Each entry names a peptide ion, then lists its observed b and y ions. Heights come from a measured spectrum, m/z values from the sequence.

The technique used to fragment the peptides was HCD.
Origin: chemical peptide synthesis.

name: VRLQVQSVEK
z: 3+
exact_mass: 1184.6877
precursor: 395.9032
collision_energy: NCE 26
masses: [147.113, 231.632, 249.163, 256.177, 276.155, 295.661, 298.698, 345.195, 362.727, 369.261, 375.224, 406.243, 462.256, 497.319, 543.817, 590.314, 596.388, 689.383, 724.446, 811.478, 817.441]
heights: [13, 1, 18, 10, 18, 1, 5, 1, 1, 9, 11, 1, 61, 100, 7, 27, 33, 9, 3, 1, 1]
label: ["y1", "y4^2", "b4^2", "b2", "y2", "y5^2", "b5^2", "y6^2", "b6^2", "b3", "y3", "b7^2", "y4", "b4", "y9^2", "y5", "b5", "y6", "b6", "b7", "y7"]

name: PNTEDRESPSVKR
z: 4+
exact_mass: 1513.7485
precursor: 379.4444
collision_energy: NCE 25
masses: [175.119, 201.645, 212.103, 293.687, 303.214, 313.151, 320.186, 337.203, 357.164, 358.528, 401.542, 402.282, 421.686, 435.225, 442.193, 447.553, 465.202, 473.239, 479.775, 489.314, 537.289, 557.244, 586.367, 601.810, 652.334]
heights: [16, 4, 18, 22, 34, 3, 18, 17, 4, 60, 6, 27, 4, 100, 7, 5, 36, 75, 8, 23, 23, 16, 18, 62, 31]
label: ["y1", "y3^2", "b2", "y5^2", "y2", "b3", "y8^3", "y6^2", "b6^2", "y9^3", "y10^3", "y3", "b7^2", "y11^3", "b4", "b12^3", "b8^2", "y12^3", "y8^2", "y4", "y9^2", "b10^2", "y5", "y10^2", "y11^2"]

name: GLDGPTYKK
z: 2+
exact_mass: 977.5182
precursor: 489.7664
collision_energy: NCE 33
masses: [147.113, 171.113, 275.208, 286.140, 318.689, 343.161, 347.200, 404.714, 438.271, 461.256, 539.319, 541.262, 636.372, 693.393, 808.420]
heights: [12, 21, 12, 3, 11, 1, 15, 23, 10, 4, 6, 1, 21, 36, 100]
label: ["y1", "b2", "y2", "b3", "y5^2", "b4", "y6^2", "y7^2", "y3", "y8^2", "y4", "b6", "y5", "y6", "y7"]

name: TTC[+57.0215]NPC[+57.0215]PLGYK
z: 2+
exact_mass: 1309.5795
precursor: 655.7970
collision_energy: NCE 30
masses: [147.113, 203.103, 310.176, 363.133, 367.198, 417.713, 474.734, 477.176, 480.282, 554.749, 574.229, 577.334, 605.273, 734.260, 737.365, 834.418, 944.396, 948.461, 1001.418, 1108.491, 1164.481, 1209.539]
heights: [8, 17, 4, 3, 16, 10, 2, 5, 2, 7, 4, 35, 2, 1, 9, 100, 1, 29, 1, 29, 1, 1]
label: ["y1", "b2", "y2", "b3", "y3", "y7^2", "y8^2", "b4", "y4", "y9^2", "b5", "y5", "y10^2", "b6", "y6", "y7", "b8", "y8", "b9", "y9", "b10", "y10"]

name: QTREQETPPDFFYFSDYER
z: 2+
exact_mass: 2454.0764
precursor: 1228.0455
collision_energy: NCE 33
masses: [175.119, 230.114, 304.162, 386.215, 467.225, 515.257, 582.252, 669.284, 738.841, 772.358, 791.846, 816.352, 820.373, 873.406, 979.416, 1113.492, 1126.484, 1182.539, 1273.552, 1329.607, 1485.632, 1582.685, 1683.733, 1988.866]
heights: [38, 2, 2, 6, 100, 9, 4, 8, 2, 33, 11, 7, 2, 35, 9, 8, 7, 95, 99, 3, 3, 29, 7, 6]
label: ["y1", "b2", "y2", "b3", "y3", "b4", "y4", "y5", "b12^2", "b6", "y12^2", "y6", "b13^2", "b7", "y7", "y17^2", "y8", "b10", "y9", "b11", "y11", "y12", "y13", "b16"]

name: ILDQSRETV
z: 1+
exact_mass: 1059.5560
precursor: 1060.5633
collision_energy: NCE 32
masses: [227.175, 342.202, 470.261, 557.293, 591.310, 713.394, 719.368, 834.395, 842.437]
heights: [5, 3, 3, 4, 4, 15, 100, 6, 12]
label: ["b2", "b3", "b4", "b5", "y5", "b6", "y6", "y7", "b7"]

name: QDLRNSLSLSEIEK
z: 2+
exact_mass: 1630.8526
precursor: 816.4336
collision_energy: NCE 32
masses: [147.113, 244.093, 276.155, 389.239, 457.738, 513.278, 514.280, 518.282, 557.796, 605.314, 622.318, 627.321, 694.891, 714.353, 718.398, 752.404, 805.430, 827.437, 914.469, 1027.553, 1114.585, 1119.589, 1243.628, 1356.712, 1485.754]
heights: [58, 7, 50, 32, 15, 7, 4, 13, 9, 22, 9, 4, 100, 7, 6, 4, 11, 15, 18, 12, 17, 3, 68, 20, 16]
label: ["y1", "b2", "y2", "y3", "b8^2", "b4", "b9^2", "y4", "b10^2", "y5", "b11^2", "b5", "y12^2", "b6", "y6", "y13^2", "y7", "b7", "b8", "b9", "b10", "y10", "b11", "b12", "b13"]

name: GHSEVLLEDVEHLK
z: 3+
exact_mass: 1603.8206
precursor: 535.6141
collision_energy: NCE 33
masses: [147.113, 195.088, 260.197, 282.120, 312.161, 313.187, 368.703, 370.701, 397.256, 411.162, 433.224, 435.222, 490.738, 491.764, 510.231, 526.298, 623.315, 625.367, 705.877, 736.399, 740.394, 865.441, 869.436, 980.468, 982.520, 1095.604, 1208.579]
heights: [11, 27, 9, 6, 6, 6, 3, 7, 24, 21, 1, 6, 2, 9, 83, 25, 100, 23, 2, 24, 56, 3, 64, 5, 21, 3, 2]
label: ["y1", "b2", "y2", "b3", "b6^2", "y5^2", "b7^2", "y6^2", "y3", "b4", "b8^2", "y7^2", "b9^2", "y8^2", "b5", "y4", "b6", "y5", "y12^2", "b7", "y6", "b8", "y7", "b9", "y8", "y9", "b11"]

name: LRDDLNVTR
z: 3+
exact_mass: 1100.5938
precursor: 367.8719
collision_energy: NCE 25
masses: [135.600, 138.587, 175.119, 188.121, 193.113, 245.143, 250.627, 270.192, 276.167, 301.685, 307.169, 359.198, 364.190, 375.235, 385.219, 413.725, 489.278, 494.762, 500.246, 602.362, 613.330, 727.373, 826.442]
heights: [1, 1, 11, 2, 1, 1, 17, 3, 45, 1, 1, 1, 2, 36, 6, 1, 32, 1, 100, 1, 22, 16, 1]
label: ["b2^2", "y2^2", "y1", "y3^2", "b3^2", "y4^2", "b4^2", "b2", "y2", "y5^2", "b5^2", "y6^2", "b6^2", "y3", "b3", "b7^2", "y4", "y8^2", "b4", "y5", "b5", "b6", "b7"]

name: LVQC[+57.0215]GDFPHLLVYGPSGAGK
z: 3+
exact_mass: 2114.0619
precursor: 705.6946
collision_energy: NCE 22
masses: [147.113, 204.134, 213.160, 332.193, 341.218, 368.685, 418.219, 501.249, 516.278, 527.742, 531.303, 558.270, 573.299, 584.284, 599.833, 640.826, 648.359, 673.297, 690.361, 721.893, 736.362, 771.892, 779.407, 800.403, 807.917, 820.366, 835.431, 887.933, 948.515, 951.962, 984.985, 1001.496, 1061.599, 1295.711]
heights: [2, 2, 63, 1, 37, 4, 1, 9, 8, 6, 1, 2, 17, 15, 4, 11, 16, 7, 14, 24, 24, 3, 7, 2, 42, 2, 14, 88, 10, 100, 2, 10, 3, 1]
label: ["y1", "y2", "b2", "y4", "b3", "y8^2", "y9^2", "b4", "y6", "b9^2", "y11^2", "b5", "y7", "b10^2", "y12^2", "b11^2", "y13^2", "b6", "b12^2", "y14^2", "y8", "b13^2", "y15^2", "b14^2", "y16^2", "b7", "y9", "y17^2", "y10", "y18^2", "b19^2", "y19^2", "y11", "y13"]

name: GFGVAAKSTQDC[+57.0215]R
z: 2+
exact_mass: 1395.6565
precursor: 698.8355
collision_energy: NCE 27
masses: [175.119, 205.097, 262.119, 335.150, 361.187, 432.224, 447.709, 450.177, 483.227, 503.261, 518.746, 568.280, 578.235, 596.791, 631.356, 679.283, 718.388, 766.315, 819.436, 894.410, 965.447, 1036.484, 1062.521, 1192.574]
heights: [6, 3, 23, 100, 14, 12, 4, 4, 8, 20, 24, 8, 4, 31, 7, 15, 8, 64, 2, 41, 43, 50, 60, 4]
label: ["y1", "b2", "b3", "y2", "b4", "b5", "y7^2", "y3", "y8^2", "b6", "y9^2", "y10^2", "y4", "y11^2", "b7", "y5", "b8", "y6", "b9", "y7", "y8", "y9", "b11", "y11"]